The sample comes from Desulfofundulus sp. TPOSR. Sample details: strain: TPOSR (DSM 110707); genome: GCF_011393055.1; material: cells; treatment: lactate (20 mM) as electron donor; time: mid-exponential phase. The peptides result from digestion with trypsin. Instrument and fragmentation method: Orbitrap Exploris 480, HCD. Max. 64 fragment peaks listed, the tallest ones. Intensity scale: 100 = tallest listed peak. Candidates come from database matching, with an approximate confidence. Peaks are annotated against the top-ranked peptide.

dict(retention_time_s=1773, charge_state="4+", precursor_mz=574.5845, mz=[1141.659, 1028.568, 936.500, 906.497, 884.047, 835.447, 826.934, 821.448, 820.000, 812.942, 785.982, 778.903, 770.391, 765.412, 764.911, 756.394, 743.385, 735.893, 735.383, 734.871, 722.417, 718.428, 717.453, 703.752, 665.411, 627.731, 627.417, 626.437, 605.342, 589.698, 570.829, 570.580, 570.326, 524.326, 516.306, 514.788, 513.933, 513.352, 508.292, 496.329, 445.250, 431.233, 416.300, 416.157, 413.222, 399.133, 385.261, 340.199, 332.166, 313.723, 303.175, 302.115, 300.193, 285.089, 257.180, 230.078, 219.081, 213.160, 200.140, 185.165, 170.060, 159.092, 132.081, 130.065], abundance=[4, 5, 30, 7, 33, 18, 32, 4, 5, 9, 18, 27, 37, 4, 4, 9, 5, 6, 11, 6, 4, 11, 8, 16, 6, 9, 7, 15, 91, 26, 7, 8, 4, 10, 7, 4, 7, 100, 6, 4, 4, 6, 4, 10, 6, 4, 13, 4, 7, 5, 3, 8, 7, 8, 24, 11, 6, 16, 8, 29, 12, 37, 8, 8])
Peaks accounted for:
y3 416.300
y4 513.352
y4++ 257.180
y5 626.437
y5++ 313.723
y13++ 717.453
y14++ 785.982
y14+++ 524.326
y16++ 884.047
y16+++ 589.698
y18+++ 665.411
y19+++ 703.752
b2 302.115
b3 416.157
b13++ 743.385
b14++ 778.903
b15++ 835.447
y3-NH3++ 200.140
y4-NH3 496.329
b3-NH3 399.133
b13-NH3++ 734.871
b14-NH3++ 770.391
b15-NH3++ 826.934
parent-NH3++++ 570.326
DN internal 230.078
imm W 159.092
parent-NH3++++ isotope 570.580
parent-NH3++++ 2nd isotope 570.829
Ranking:
  WDNLPVHLRPEAGALLPLRK (prob. 99%)
Modifications: none; Elemental formula: C106H171N31O26; Precursor error: +3.4 ppm; Intensity explained: 56%; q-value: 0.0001; Order not fixed by the main ion series: P5-V6, L8-G13, L18-K20